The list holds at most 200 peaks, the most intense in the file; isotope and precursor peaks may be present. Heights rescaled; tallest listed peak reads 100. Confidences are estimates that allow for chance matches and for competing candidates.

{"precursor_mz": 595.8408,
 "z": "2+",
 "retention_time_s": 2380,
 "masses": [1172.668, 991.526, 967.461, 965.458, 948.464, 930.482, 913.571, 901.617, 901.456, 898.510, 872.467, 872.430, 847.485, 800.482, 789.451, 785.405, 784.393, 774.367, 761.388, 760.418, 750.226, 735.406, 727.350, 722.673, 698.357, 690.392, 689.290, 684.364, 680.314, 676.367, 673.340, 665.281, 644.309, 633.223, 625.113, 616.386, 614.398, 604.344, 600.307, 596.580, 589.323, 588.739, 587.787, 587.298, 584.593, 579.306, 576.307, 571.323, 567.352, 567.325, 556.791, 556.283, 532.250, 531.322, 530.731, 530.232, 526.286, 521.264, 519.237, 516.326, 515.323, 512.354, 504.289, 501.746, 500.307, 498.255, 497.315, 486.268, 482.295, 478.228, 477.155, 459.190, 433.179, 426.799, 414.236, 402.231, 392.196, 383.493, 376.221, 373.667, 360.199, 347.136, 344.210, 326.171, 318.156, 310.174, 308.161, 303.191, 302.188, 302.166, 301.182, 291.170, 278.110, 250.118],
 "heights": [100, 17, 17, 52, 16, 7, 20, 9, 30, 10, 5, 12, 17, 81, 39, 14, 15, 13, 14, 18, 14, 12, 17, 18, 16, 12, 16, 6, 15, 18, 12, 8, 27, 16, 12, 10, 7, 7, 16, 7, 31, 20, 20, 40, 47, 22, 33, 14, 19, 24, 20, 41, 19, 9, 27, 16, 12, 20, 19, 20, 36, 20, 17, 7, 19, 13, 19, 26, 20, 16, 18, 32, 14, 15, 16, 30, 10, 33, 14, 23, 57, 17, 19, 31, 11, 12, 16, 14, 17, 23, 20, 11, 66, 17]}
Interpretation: GGYLSVVLTPGK [0.99]
PTMs: none
Molecular formula: C55H91N13O16
Mass error: -3.0 ppm
Matched intensity: 21%
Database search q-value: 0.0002
Taxon: Caulobacter vibrioides
Neutral mass: 1189.667 Da
Termini: one end was not made by the enzyme
Ions assigned:
mz,ion
250.118,a3
278.110,b3
301.182,y3
402.231,y4
478.228,b5
497.315,y5-H2O
515.323,y5
516.326,y5 isotope
567.325,y11++
614.398,y6
676.367,b7
789.451,b8
800.482,y8
913.571,y9

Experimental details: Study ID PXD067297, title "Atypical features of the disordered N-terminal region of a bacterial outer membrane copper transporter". In terms of species, the sample is from Caulobacter vibrioides NA1000. The sample: strain: NA1000; medium: PYE. The digestion used trypsin. The instrument used was timsTOF Pro.